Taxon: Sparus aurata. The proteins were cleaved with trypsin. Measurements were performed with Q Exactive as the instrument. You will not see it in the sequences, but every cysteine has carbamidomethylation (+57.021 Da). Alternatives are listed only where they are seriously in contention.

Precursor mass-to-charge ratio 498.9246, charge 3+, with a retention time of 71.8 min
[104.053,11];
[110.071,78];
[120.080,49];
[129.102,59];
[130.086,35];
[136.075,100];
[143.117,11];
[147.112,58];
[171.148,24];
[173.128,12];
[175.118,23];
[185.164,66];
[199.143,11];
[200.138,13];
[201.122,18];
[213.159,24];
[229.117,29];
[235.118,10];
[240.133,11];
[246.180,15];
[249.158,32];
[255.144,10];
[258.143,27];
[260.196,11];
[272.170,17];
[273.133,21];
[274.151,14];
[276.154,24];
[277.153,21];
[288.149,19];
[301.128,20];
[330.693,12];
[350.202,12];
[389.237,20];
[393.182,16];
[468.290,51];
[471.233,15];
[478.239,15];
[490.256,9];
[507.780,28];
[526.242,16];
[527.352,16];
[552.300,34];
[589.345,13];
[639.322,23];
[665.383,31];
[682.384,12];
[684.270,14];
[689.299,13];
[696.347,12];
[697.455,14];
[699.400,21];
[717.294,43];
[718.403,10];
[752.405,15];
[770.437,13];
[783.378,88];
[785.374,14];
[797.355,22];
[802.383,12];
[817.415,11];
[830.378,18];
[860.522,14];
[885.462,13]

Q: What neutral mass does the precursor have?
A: Multiplying (m/z − 1.00728) by 3 gives a neutral mass of 1493.752 Da.

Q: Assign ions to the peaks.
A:
- y1 +K, 147.112
- y2 +E, 276.154
- y3 +I, 389.237
- y4 +Y, 552.300
- y5 +I, 665.383
- b2 +MR, 288.149
- b6, 717.294
- b7 +L, 830.378
- y1-H2O, 129.102
- y1-NH3, 130.086
- y2-H2O, 258.143
- a6, 689.299
- a7, 802.383
- immonium M, 104.053
- immonium Y, 136.075

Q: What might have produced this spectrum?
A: MREENGLIYIEK (prob. 0.99)
Probably co-isolated: HYGIPAIVK (2+), giving y2 246.180, b2 301.128, b4 471.233, y5 527.352, b6 639.322, y7 697.455, b7 752.405, y8 860.522